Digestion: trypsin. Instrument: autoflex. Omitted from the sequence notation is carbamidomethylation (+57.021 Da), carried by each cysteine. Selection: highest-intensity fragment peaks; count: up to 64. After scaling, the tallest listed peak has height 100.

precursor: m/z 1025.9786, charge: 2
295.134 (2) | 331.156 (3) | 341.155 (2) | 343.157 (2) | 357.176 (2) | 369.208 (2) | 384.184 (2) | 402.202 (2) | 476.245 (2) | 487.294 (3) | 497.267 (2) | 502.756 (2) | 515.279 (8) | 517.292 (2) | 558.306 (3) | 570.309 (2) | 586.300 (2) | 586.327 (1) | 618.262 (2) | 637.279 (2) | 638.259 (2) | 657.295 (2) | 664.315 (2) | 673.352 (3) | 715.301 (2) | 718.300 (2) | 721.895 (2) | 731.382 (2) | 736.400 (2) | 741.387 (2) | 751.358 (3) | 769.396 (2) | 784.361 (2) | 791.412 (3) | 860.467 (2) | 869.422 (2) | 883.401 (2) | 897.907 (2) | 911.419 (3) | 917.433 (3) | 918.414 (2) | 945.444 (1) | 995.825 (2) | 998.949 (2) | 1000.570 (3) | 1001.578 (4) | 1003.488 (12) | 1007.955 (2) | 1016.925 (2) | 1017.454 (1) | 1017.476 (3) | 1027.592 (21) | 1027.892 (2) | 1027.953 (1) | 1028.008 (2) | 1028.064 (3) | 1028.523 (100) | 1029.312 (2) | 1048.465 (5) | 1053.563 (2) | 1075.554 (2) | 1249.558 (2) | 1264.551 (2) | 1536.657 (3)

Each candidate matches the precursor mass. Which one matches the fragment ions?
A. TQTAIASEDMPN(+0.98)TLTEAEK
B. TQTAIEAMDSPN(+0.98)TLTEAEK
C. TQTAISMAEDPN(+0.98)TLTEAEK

TQTAIASEDMPN(+0.98)TLTEAEK, option A.

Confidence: 0.95
Assignments:
ion	m/z
y4	476.245
y7	791.412
y9	1003.488
y11	1249.558
y14	1536.657
y17^2+	911.419
b3	331.156
b4	402.202
b5	515.279
b6	586.327
b7	673.352
b9	917.433
b10	1048.465
b4-H2O	384.184
b5-H2O	497.267
parent-NH3^2+	1017.454